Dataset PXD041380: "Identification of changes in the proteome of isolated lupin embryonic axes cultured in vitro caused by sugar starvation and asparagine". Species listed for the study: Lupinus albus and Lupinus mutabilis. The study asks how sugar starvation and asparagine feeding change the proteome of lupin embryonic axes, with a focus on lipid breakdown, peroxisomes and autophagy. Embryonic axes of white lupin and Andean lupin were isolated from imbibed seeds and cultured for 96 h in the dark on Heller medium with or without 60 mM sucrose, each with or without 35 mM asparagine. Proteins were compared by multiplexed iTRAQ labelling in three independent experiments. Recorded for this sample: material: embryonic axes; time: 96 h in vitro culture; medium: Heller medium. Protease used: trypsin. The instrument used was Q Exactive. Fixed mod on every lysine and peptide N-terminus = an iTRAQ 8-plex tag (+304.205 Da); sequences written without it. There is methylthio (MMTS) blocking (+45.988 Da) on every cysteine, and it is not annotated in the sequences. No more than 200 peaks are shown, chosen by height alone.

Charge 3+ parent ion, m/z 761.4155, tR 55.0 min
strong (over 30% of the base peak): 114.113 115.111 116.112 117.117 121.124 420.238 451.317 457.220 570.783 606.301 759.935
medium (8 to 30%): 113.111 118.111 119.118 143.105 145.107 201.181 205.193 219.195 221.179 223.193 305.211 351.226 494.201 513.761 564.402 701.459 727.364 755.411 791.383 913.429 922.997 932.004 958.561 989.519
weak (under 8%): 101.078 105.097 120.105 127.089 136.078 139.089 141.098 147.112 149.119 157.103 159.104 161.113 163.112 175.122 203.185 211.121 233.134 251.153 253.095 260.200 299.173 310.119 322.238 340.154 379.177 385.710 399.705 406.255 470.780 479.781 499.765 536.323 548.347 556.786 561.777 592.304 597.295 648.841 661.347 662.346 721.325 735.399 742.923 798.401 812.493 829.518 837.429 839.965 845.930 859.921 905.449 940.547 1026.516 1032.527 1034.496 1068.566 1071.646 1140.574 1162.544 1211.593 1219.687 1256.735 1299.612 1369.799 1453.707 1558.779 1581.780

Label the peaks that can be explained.
451.317 is y1+ +K, 564.402 is y2+ +I, 701.459 is y3+ +H, 829.518 is y4+ +Q, 958.561 is y5+ +E, 479.781 is y5++, 1071.646 is y6+ +L, 536.323 is y6++, 1256.735 is y8+ +NA, 1369.799 is y9+ +I, 742.923 is y10++ +D, 839.965 is y12++ +GH, 932.004 is y14++ +PS, 420.238 is b1+ +D, 661.347 is b4+ +PSG, 798.401 is b5+ +H, 399.705 is b5++, 913.429 is b6+ +D, 457.220 is b6++, 1026.516 is b7+ +I, 513.761 is b7++, 570.783 is b8++ +N, 1211.593 is b9+ +A, 606.301 is b9++, 1453.707 is b11+ +LE, 727.364 is b11++, 1581.780 is b12+ +Q, 859.921 is b13++ +H, 812.493 is y4-NH3+, 940.547 is y5-H2O+, 470.780 is y5-H2O++, 922.997 is y14-H2O++, 561.777 is b8-H2O++, 597.295 is b9-H2O++, 755.411 is p-H2O+++, 253.095 is int(HD), 299.173 is int(INA), 494.201 is int(PSGHD), 305.211 is cleaved tag, 113.111 is reporter, 114.113 is reporter, 115.111 is reporter, 116.112 is reporter, 117.117 is reporter, 118.111 is reporter, 119.118 is reporter, 120.105 is reporter

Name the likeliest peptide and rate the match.
* DPSGHDINALEQHIK (99%)

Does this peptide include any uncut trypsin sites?
Count: 0.

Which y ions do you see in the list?
y1, y2, y3, y4, y5, y6, y8, y9, y10, y12 and y14.

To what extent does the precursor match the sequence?
The theoretical m/z is 761.4165, which gives an error of -1.3 ppm.